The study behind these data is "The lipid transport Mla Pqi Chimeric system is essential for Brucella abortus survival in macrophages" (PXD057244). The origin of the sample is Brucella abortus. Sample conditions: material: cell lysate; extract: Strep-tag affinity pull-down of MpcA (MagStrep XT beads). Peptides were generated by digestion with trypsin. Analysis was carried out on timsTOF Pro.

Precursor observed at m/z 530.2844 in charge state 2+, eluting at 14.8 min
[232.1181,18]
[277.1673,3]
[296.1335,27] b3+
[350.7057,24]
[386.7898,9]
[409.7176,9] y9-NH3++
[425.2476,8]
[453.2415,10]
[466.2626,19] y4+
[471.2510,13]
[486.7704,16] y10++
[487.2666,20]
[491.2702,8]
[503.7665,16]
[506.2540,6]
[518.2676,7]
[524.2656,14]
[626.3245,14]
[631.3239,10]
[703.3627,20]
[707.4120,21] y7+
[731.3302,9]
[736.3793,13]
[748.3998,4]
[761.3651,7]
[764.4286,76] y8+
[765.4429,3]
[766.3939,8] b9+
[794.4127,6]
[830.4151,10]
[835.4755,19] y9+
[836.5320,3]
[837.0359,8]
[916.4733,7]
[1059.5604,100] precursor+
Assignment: SHAGVAATAFK (99%)
Mass error: +3.2 ppm | Matched intensity: 52% | Cleavages seen: 6 of 10 | Protein match: Aspartokinase (BruAb1_1850, Q57B20) | Position in protein: 370-380 | Organism: Brucella abortus | Precursor neutral mass: 1058.554 Da